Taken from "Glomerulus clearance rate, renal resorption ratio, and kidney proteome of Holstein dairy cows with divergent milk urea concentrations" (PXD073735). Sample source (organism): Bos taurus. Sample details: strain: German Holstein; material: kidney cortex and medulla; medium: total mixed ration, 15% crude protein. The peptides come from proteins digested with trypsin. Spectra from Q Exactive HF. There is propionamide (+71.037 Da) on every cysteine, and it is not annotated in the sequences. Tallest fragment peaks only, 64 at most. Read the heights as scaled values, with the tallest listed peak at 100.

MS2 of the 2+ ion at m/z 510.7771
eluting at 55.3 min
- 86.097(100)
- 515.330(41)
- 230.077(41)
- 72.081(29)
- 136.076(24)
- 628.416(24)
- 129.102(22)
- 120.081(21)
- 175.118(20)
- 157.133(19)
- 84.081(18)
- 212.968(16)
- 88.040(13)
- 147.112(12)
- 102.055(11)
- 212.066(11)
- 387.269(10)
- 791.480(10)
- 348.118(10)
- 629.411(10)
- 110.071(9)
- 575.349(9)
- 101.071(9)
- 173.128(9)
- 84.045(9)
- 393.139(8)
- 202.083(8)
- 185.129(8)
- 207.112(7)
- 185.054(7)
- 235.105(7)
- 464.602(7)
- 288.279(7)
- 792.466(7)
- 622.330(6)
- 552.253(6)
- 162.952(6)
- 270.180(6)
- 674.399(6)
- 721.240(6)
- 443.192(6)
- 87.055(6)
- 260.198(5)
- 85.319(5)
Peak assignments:
| m/z | ion |
|---|---|
| 175.118 | y(1) |
| 387.269 | y(3) |
| 515.330 | y(4) |
| 628.416 | y(5) |
| 791.480 | y(6) |
| 230.077 | b(2) |
| 393.139 | b(3) |
| 212.066 | b(2)-H2O |
| 88.040 | a(1) |
| 202.083 | a(2) |
| 72.081 | imm(V) |
| 84.045 | imm(Q-NH3) |
| 86.097 | imm(L/I) |
| 87.055 | imm(N) |
| 101.071 | imm(Q) |
| 136.076 | imm(Y) |
Candidates: {"DNYLQVLR": "99%"}
Modified residues: none
Chemical formula: C45H73N13O14
Calculated monoisotopic mass: 1019.5400 Da
Mass error: -0.3 ppm
Share of listed intensity explained: 58%
Bond coverage: 5 of 7
Precursor neutral mass: 1019.540 Da